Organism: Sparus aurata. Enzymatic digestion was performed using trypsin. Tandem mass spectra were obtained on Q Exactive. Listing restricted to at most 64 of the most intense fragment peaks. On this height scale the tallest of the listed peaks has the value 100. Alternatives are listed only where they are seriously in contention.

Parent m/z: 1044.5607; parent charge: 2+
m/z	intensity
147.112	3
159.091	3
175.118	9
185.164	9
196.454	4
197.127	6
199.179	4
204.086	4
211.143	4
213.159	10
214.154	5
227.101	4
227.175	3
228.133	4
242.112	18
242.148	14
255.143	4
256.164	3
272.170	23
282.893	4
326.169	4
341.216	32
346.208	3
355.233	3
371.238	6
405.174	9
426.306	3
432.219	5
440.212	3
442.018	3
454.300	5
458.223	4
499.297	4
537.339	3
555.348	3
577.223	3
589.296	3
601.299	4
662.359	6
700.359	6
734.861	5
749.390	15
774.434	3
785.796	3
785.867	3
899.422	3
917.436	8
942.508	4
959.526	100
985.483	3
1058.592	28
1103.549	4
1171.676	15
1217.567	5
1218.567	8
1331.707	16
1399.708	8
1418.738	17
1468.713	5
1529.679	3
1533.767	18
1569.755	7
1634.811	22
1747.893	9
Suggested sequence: VLQLTDSC[+57.0215]IVPISYQVPR
Estimated probability: 0.99
Other candidates: -
Modified residues: carbamidomethylation on C8
Chemical formula: C93H154N24O28S
Monoisotopic mass: 2087.1085 Da
Mass error: -0.8 ppm
Matched intensity: 73%
Backbone bonds with an ion: 15 of 17
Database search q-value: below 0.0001
From protein: Coronin (CORO7, A0A671Y994)
Species: Sparus aurata
Residues whose order the peaks leave open: V1-L2, P11-I12
Fragment matches: 959.526 = y8 | 341.216 = b3 | 1058.592 = y9 | 272.170 = y2 | 1634.811 = y14 | 1533.767 = y13 | 1418.738 = y12 | 1331.707 = y11 | 749.390 = y6 | 1171.676 = y10 | 242.148 = internal LQ | 213.159 = b2 | 175.118 = y1 | 185.164 = a2 | 1747.893 = y15 | 917.436 = b8 | 662.359 = y5 | 371.238 = y3 | 197.127 = internal VP | 454.300 = b4 | 214.154 = internal LQ-CO | 458.223 = internal QLTD | 228.133 = internal QV | 499.297 = y4 | 211.143 = internal PI | 255.143 = y2-NH3 | 942.508 = y8-NH3 | 426.306 = a4 | 555.348 = b5 | 355.233 = internal LQL | 899.422 = b8-H2O | 537.339 = b5-H2O | 589.296 = internal PISYQ